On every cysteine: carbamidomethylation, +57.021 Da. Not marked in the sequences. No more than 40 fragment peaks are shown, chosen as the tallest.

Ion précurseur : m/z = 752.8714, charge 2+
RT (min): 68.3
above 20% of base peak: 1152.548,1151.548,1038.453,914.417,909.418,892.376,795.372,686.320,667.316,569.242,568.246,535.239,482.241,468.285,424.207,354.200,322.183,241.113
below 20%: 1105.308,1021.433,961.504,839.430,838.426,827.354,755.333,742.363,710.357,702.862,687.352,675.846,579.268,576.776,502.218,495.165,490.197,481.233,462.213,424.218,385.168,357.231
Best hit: [Delta:H(2)C(2)]-VDIIENQVMDFR
Estimated probability: 0.85
Could also be: none
Calculated monoisotopic mass: 1503.7392 Da | Precursor error: -7.3 ppm | Intensity explained: 57% | Bonds covered: 8 of 11
Fragment annotation:
- 322.183: y2
- 568.246: y4
- 667.316: y5
- 795.372: y6
- 909.418: y7
- 1038.453: y8
- 1151.548: y9
- 241.113: b2
- 354.200: b3
- 710.357: b6
- 838.426: b7
- 892.376: y7-NH3
- 1021.433: y8-NH3
- 839.430: b7 isotope

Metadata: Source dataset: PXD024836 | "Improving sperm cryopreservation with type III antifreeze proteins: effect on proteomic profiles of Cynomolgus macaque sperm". Recorded for this sample: organism: Macaca fascicularis; material: sperm. The sample was digested using trypsin. Mass spectrometer: timsTOF Pro.